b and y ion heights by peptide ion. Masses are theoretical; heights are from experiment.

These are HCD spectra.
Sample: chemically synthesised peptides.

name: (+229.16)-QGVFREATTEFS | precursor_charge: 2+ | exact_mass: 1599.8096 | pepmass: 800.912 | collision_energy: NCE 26
m/z	intensité	attribution
253.118	80	y2
358.229	110	b1
415.250	30	b2
473.769	50	b6++
509.288	50	b7++
514.319	80	b3
559.811	60	b8++
610.335	110	b9++
674.857	910	b10++
748.391	1000	b11++
817.488	30	b5
940.437	30	y8
946.531	20	b6
1017.568	40	b7
1087.505	70	y9
1118.616	40	b8
1219.663	30	b9
1243.595	200	y11
1348.706	110	b10

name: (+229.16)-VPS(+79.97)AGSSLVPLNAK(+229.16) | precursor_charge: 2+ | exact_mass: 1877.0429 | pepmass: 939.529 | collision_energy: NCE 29
m/z	intensité	attribution
329.239	1000	b1
376.276	130	y1
426.291	20	b2
447.313	70	y2
561.356	70	y3
593.290	10	b3
674.440	10	y4
721.348	10	b5
771.493	700	y5
775.413	60	y13++
870.561	70	y6
983.645	30	y7
1070.677	40	y8
1107.565	50	b9
1157.709	20	y9
1214.731	40	y10
1285.768	50	y11
1549.819	60	y13

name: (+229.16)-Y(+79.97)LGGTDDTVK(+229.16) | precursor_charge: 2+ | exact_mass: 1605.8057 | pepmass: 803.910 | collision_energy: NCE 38
m/z	intensité	attribution
376.276	1000	y1
473.200	730	b1
475.344	230	y2
576.392	770	y3
586.284	250	b2
643.305	170	b3
691.419	420	y4
700.327	100	b4
801.375	30	b5
806.446	110	y5
907.493	70	y6
916.401	330	b6
964.515	100	y7
1021.536	280	y8
1031.428	420	b7
1132.476	40	b8
1134.620	200	y9
1231.545	60	b9

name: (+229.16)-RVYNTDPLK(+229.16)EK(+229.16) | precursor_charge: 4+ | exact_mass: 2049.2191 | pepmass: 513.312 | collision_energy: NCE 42
m/z	intensité	attribution
193.639	90	b1++
243.174	20	b2++
324.705	20	b3++
358.243	40	y5+++
376.276	190	y1
381.727	50	b4++
386.271	50	b1
431.792	160	y3++
432.250	40	b5++
485.340	10	b2
488.334	120	y4++
489.764	1000	b6++
505.318	220	y2
536.860	920	y5++
538.290	50	b7++
594.374	60	y6++
644.897	30	y7++
648.403	20	b3
701.919	10	y8++
762.446	30	b4
863.494	10	b5
978.521	160	b6